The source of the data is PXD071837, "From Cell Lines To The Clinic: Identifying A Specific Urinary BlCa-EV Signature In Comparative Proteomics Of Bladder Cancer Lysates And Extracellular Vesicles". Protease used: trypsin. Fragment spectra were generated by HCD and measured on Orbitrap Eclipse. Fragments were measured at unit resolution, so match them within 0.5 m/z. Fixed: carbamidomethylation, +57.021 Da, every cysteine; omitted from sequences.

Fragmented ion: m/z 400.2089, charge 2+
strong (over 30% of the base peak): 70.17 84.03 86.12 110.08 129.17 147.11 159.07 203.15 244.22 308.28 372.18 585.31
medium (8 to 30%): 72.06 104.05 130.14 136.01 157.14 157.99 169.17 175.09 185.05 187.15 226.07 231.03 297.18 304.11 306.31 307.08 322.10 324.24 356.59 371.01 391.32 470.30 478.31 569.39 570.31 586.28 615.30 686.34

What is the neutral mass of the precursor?
798.403 Da. Working: subtract the proton mass 1.00728 from the m/z, then multiply by 2.

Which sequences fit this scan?
SPHSFPK
Certainty: very high, 99%

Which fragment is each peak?
147.11 (y1); 244.22 (y2); 478.31 (y4); 615.30 (y5); 308.28 (y5²⁺); 185.05 (b2); 322.10 (b3); 129.17 (y1-H2O); 304.11 (b3-H2O); 157.14 (a2); 70.17 (immonium P); 110.08 (immonium H)

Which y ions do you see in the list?
y1, y2, y4 and y5.

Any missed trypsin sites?
Missed sites: 0.